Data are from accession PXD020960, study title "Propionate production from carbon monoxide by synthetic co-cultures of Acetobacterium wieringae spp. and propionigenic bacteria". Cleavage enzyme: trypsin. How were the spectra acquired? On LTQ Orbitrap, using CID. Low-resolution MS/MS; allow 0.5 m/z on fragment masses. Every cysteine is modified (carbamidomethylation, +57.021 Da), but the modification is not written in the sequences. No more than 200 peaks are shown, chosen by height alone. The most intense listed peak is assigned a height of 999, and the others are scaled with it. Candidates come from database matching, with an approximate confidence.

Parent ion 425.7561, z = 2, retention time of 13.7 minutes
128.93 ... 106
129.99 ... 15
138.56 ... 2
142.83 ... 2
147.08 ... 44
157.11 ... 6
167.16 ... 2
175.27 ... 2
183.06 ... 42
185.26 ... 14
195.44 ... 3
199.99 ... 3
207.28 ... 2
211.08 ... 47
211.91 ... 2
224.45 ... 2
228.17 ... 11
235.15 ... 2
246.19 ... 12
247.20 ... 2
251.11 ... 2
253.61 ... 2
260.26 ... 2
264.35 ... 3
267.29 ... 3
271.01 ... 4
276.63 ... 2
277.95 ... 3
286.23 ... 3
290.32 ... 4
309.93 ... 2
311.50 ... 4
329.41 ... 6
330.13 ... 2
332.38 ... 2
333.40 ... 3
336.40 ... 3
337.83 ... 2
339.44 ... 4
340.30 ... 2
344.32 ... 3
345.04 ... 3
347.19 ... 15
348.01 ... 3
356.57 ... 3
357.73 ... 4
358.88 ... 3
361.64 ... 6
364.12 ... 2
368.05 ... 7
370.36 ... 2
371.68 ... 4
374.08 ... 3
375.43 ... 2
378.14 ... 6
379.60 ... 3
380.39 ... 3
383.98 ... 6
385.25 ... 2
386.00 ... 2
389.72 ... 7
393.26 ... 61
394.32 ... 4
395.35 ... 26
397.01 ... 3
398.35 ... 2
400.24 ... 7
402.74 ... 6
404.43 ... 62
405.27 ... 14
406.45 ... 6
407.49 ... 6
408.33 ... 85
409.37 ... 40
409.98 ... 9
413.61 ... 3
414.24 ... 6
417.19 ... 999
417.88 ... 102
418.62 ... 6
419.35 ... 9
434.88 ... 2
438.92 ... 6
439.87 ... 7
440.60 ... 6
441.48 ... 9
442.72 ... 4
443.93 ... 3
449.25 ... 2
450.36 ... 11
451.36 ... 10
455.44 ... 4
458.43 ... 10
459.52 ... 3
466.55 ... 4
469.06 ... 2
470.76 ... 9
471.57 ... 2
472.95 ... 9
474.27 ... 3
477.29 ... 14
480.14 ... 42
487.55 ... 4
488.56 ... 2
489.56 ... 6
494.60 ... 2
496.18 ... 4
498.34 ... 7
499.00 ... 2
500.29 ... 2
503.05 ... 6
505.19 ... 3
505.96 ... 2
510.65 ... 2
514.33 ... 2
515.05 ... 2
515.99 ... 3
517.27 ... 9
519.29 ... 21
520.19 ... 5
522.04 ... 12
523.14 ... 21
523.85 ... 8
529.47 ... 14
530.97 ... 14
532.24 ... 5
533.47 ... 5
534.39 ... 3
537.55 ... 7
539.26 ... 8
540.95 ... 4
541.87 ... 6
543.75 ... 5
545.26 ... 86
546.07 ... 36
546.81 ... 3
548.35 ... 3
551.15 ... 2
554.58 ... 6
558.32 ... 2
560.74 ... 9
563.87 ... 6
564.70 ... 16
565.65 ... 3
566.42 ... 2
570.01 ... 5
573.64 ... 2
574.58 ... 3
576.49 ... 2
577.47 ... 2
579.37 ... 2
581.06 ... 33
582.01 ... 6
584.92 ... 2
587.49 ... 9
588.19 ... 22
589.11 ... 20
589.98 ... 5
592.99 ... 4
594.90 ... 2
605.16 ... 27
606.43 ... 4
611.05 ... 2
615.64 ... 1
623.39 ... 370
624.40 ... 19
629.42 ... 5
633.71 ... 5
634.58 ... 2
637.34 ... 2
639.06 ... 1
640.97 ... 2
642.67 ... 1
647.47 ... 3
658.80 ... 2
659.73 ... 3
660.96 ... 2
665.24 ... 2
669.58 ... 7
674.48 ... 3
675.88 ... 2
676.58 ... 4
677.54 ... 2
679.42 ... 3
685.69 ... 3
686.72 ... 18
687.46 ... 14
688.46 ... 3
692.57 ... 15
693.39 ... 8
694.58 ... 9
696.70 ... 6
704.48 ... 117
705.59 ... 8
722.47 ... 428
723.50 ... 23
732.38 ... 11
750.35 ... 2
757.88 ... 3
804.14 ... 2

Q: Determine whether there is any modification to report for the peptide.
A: Negative.

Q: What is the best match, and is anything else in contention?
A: {"KVTEFVK": "near certain, 99%"}

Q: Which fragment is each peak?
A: p-H2O^2+ 417.19 | y6 722.47 | y5 623.39 | b6 704.48 | y3 393.26 | b2-NH3 211.08 | y1 147.08 | y6 iso1 723.50 | b5-NH3 588.19 | y5 iso1 624.40 | b6 iso1 705.59 | y3 iso1 394.32

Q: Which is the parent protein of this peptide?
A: Pyruvate:ferredoxin oxidoreductase (nifJ_3, A0A136WEC6, Anaerotignum neopropionicum), residues 634 to 640.

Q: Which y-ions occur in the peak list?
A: y1, y3, y5 and y6.

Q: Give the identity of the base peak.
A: m/z 417.19 is assigned as p-H2O^2+, that is, the whole peptide after loss of water.